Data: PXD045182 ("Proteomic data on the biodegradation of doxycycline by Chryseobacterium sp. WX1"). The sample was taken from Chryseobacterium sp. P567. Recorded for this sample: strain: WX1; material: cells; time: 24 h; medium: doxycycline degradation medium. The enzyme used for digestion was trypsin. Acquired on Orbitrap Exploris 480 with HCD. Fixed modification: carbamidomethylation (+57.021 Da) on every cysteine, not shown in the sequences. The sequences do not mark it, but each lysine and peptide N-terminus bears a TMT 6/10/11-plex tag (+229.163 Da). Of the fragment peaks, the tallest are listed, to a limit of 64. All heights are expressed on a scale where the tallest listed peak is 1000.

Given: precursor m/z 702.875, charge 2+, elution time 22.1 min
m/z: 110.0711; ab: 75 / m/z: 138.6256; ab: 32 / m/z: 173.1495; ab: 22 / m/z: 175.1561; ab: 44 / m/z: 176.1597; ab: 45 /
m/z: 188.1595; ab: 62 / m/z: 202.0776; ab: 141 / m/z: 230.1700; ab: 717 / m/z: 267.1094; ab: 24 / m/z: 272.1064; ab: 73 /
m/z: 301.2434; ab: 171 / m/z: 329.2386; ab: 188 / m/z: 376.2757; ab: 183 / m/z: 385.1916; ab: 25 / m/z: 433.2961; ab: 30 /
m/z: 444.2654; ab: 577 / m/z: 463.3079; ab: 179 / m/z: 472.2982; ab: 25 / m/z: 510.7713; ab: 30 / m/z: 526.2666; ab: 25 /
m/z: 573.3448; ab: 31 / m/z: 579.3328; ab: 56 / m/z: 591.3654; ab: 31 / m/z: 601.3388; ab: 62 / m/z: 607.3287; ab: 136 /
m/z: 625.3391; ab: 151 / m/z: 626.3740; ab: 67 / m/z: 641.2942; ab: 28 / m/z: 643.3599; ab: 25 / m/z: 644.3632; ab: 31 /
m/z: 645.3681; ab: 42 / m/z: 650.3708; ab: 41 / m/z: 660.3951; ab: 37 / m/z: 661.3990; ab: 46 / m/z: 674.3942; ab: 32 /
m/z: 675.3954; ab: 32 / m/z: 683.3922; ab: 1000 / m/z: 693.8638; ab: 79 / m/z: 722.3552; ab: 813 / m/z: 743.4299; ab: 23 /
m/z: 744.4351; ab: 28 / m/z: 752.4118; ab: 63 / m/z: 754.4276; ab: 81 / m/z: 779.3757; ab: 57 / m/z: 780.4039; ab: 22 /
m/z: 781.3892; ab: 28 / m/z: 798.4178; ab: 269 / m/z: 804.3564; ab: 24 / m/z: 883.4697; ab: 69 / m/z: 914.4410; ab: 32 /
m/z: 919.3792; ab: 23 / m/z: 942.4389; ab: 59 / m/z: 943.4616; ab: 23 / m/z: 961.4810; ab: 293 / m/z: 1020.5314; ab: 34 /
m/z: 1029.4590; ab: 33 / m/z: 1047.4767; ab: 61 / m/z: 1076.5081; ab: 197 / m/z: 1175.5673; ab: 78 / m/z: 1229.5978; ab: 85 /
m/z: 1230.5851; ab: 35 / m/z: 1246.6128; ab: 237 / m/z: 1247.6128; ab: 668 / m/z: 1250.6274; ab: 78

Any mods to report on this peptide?
Yes. Modification list: deamidation on N4.

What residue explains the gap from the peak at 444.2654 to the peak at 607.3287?
The spacing comes out at 163.0633. That corresponds to tyrosine (Y), residue mass 163.0633.

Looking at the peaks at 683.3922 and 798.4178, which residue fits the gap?
Peak-to-peak difference 115.0256; matches asparagine (N) with deamidation, residue mass 115.0269.

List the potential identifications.
* VDYN[Deamidated]GYSK [confident]

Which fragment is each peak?
cleaved tag 230.1700; a1 301.2434; b1 329.2386; y1 376.2757; b2 444.2654; y2 463.3079; a3 579.3328; b3 607.3287; y3 626.3740; y4 683.3922; prec-H2O++ 693.8638; b4 722.3552; b5 779.3757; y5-H2O 780.4039; y5-NH3 781.3892; y5 798.4178; a6 914.4410; b6 942.4389; y6 961.4810; y7 1076.5081

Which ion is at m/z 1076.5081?
Ion: y7. m/z: 1076.5081. Corresponds to the last 7 residues (DYNGYSK), charge 1+.

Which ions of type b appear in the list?
b1, b2, b3, b4, b5 and b6.

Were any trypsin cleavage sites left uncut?
Count: 0.